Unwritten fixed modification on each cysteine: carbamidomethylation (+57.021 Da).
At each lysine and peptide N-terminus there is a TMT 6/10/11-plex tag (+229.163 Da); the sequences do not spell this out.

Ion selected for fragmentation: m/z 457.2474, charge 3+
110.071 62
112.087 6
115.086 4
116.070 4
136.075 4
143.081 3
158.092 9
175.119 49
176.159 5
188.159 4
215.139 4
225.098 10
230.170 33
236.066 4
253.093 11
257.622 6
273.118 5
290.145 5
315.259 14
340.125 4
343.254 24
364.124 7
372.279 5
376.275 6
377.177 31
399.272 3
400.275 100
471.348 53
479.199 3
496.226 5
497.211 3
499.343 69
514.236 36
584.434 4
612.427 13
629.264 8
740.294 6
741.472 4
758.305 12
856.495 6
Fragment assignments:
H immonium 110.071
R-NH3 immonium 112.087
y1-NH3 158.092
y1 175.119
int(HS) 225.098
whole tag 230.170
int(DH) 253.093
y4++ 257.622
y2-NH3 273.118
y2 290.145
a1 315.259
int(DHS) 340.125
b1 343.254
a2 372.279
y3 377.177
b2 400.275
a3 471.348
y4-H2O 496.226
y4-NH3 497.211
b3 499.343
y4 514.236
a4 584.434
b4 612.427
y5 629.264
y6-H2O 740.294
b5 741.472
y6 758.305
b6 856.495
Possible identities:
1. LGVIEDHSN(deam)R | 0.99
Mods: deamidation on N9; Formula: C55[13C]4H97N16[15N]O20; Theoretical neutral mass: 1368.7200 Da; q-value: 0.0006

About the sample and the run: The sample analysed here came from Homo sapiens. Experimental condition: strain: KKU-100; material: biliary tract cancer cells; extract: whole proteome. The protease used was trypsin. The mass spectrometer was Q Exactive.